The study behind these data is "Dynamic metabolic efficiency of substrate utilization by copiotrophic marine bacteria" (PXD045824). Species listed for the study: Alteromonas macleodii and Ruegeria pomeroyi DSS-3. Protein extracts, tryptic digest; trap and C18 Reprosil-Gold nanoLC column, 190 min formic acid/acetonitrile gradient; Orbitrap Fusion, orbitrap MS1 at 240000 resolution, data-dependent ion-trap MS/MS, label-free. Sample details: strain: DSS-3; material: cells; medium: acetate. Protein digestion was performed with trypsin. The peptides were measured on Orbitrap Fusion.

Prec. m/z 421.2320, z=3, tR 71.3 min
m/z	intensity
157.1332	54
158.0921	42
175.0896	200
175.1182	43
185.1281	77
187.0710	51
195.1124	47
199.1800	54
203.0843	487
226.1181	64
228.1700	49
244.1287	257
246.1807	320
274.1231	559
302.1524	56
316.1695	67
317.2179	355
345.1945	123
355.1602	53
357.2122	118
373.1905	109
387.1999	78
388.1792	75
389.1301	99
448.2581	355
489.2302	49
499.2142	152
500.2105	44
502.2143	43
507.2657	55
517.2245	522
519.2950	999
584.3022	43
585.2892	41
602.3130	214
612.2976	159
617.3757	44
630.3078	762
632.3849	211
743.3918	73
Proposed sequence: KDSGELIAMAVK - 99%
Calculated monoisotopic mass: 1260.6748 Da | Precursor mass error: -0.5 ppm | Cleavages seen: 8 of 11 | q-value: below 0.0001 | Taxon: Ruegeria pomeroyi | Measured neutral mass: 1260.674 Da
Matched peaks:
157.1332	54	int(IA-CO)
158.0921	42	?
175.0896	200	int(AM-CO)
175.1182	43	?
185.1281	77	int(IA)
187.0710	51	int(GE)
195.1124	47	?
199.1800	54	?
203.0843	487	int(AM)
226.1181	64	b2-H2O
228.1700	49	y2-H2O
244.1287	257	b2
246.1807	320	y2
274.1231	559	int(AMA)
302.1524	56	int(MAV)
316.1695	67	int(IAM)
317.2179	355	y3
345.1945	123	?
355.1602	53	?
357.2122	118	?
373.1905	109	int(AMAV)
387.1999	78	?
388.1792	75	b4
389.1301	99	int(DSGE)
448.2581	355	y4
489.2302	49	a5
499.2142	152	b5-H2O
500.2105	44	?
502.2143	43	?
507.2657	55	?
517.2245	522	b5
519.2950	999	y5
584.3022	43	?
585.2892	41	?
602.3130	214	a6
612.2976	159	b6-H2O
617.3757	44	?
630.3078	762	b6
632.3849	211	y6
743.3918	73	b7